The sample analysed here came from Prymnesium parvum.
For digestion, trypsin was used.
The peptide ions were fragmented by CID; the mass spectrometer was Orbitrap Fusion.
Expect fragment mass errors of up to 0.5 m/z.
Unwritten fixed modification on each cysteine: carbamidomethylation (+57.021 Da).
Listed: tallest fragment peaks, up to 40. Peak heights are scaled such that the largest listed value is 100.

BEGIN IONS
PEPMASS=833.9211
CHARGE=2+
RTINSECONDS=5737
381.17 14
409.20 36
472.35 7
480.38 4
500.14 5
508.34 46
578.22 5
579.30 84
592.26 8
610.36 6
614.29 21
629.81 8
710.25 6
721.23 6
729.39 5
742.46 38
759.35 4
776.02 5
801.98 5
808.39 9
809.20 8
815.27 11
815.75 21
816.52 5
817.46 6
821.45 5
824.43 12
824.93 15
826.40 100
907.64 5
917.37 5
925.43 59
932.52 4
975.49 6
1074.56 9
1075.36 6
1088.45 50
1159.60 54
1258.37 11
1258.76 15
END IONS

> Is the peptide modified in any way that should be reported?
Yes, it is modified: cyclisation to pyroglutamate on the N-terminus.

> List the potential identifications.
1. (-17.03)-QLAIVAYVPDSEHNK	0.99

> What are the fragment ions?
381.17 y(3)-NH3 or a(4)
409.20 b(4)
480.38 a(5)
508.34 b(5)
579.30 b(6)
614.29 y(5)
629.81 y(11)^2
729.39 y(6)
742.46 b(7)
808.39 y(7)-H2O
824.43 b(8)-NH3
824.93 prec-H2O^2
826.40 y(7)
925.43 y(8)
1088.45 y(9)
1159.60 y(10)
1258.76 y(11)

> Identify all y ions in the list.
y5, y6, y7, y8, y9, y10 and y11.